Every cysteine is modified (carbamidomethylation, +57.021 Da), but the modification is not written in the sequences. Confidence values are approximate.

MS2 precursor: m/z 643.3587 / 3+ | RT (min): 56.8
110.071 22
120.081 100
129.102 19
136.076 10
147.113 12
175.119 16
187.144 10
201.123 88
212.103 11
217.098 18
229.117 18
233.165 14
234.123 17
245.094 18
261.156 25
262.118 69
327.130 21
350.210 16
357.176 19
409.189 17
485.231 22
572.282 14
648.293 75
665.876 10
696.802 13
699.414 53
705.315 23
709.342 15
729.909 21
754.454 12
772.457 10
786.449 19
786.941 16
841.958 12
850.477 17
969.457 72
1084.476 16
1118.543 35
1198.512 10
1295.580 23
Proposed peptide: DIQIQVM[Oxidation]GRVPTISINK
P(correct): 90%
Monoisotopic mass: 1927.0561 Da
Fragment annotation: 147.113 is y1, 261.156 is y2, 772.457 is y7, 665.876 is y12++, 729.909 is y13++, 786.449 is y14++, 850.477 is y15++, 229.117 is b2, 357.176 is b3, 129.102 is y1-H2O, 754.454 is y7-H2O, 841.958 is y15-NH3++, 201.123 is a2
Further peaks fit a co-eluting peptide: FNFLNPNDPYHAYYR/3 at m/z 644.30, with 175.119 is y1, 262.118 is b2, 409.189 is b3, 572.282 is y4, 709.342 is y5, 969.457 is y7, 1084.476 is y8, 1295.580 is y10

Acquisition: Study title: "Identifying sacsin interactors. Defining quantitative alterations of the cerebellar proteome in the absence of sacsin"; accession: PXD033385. The study's record names Homo sapiens and Mus musculus. The sample: strain: C57BL/6; material: cerebellum; genotype: Sacs knockout; extract: whole tissue lysate (8 M urea); method: Orbitrap Exploris 480. Proteins were digested with trypsin. Fragmentation technique: HCD.